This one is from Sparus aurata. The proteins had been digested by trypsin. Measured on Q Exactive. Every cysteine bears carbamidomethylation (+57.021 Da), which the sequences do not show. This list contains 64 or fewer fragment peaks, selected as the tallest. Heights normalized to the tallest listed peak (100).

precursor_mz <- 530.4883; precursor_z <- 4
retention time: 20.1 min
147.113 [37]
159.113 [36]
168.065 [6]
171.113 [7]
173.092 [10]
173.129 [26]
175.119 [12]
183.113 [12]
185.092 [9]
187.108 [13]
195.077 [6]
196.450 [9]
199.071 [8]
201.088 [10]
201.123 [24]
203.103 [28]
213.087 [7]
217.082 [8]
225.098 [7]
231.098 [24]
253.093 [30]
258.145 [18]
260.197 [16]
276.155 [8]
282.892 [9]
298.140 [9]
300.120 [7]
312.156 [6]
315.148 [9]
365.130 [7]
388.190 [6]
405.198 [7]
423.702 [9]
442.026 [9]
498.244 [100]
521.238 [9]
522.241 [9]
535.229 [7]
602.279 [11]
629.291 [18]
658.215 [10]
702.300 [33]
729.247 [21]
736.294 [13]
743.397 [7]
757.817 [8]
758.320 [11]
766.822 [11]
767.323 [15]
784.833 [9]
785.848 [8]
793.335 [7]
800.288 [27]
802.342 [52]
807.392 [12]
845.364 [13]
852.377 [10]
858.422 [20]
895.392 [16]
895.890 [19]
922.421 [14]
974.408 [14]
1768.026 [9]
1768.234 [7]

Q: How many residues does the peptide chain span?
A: A total of 19 residues.

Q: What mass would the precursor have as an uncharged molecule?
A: It comes to 2117.924 Da, via (m/z − 1.00728) × 4.

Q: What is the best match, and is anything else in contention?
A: VTESVAEGEDKETDSHEEK (0.99)

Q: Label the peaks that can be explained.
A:
  147.113 y1
  173.129 a2
  183.113 b2-18
  201.123 b2
  203.103 y3(2+)
  258.145 y2-18
  276.155 y2
  312.156 b3-18
  315.148 y5(2+)
  405.198 y3
  535.229 y14(3+)
  629.291 y5
  702.300 y12(2+)
  757.817 y13-18(2+)
  758.320 y13-18(2+) 13C
  766.822 y13(2+)
  767.323 y13(2+) 13C
  793.335 y14-18(2+)
  802.342 y14(2+)
  845.364 y7
  895.392 y16(2+)
  895.890 y16(2+) 13C
  974.408 y8

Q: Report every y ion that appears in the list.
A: y1, y2, y3, y5, y7, y8, y12, y13, y14 and y16.